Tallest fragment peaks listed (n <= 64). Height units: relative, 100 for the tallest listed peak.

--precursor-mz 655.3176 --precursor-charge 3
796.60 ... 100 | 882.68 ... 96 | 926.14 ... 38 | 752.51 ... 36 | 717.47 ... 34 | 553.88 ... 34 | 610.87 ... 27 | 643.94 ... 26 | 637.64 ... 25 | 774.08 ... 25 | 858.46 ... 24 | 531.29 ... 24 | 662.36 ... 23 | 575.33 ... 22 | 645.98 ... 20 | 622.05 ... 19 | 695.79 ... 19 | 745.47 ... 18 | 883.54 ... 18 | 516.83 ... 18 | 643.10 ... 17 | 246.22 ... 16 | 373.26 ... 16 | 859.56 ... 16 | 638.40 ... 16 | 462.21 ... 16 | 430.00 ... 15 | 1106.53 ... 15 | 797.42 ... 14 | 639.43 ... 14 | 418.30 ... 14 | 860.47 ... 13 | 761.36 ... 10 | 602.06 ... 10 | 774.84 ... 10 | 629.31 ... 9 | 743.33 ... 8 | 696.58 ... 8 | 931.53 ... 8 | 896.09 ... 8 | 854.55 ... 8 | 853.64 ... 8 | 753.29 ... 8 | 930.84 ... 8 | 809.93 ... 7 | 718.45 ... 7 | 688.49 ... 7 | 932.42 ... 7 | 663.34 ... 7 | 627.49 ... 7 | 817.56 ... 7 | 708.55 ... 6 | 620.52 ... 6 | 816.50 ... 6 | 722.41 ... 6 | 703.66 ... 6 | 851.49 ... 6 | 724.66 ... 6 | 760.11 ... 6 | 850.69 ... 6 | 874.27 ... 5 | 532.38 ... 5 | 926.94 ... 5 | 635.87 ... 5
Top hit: LSGDPDHPIC(+71.04)PVMLGDAR 0.90
Calculated mass: 1962.9292 Da
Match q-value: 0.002
Neutral mass: 1962.931 Da
Annotation: [(246.22, "y2"), (373.26, "b4"), (418.30, "y4"), (430.00, "y8^2+"), (516.83, "y9^2+"), (531.29, "y5"), (532.38, "y5 isotope"), (553.88, "b10^2+"), (622.05, "y11^2+"), (662.36, "y6"), (663.34, "y6 isotope"), (717.47, "b13^2+"), (722.41, "b7"), (743.33, "y7-18"), (761.36, "y7"), (774.08, "b14^2+"), (796.60, "y14^2+"), (858.46, "y8"), (859.56, "y8 isotope"), (882.68, "y16^2+"), (926.14, "y17^2+"), (1106.53, "b10")]

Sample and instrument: Source organism: Magallana gigas. Sample conditions: material: gill mitochondria; extract: phosphoprotein-enriched mitochondrial proteins. The peptides come from proteins digested with trypsin. The peptide ions were fragmented by CID. Fragment m/z values are accurate only to about 0.5.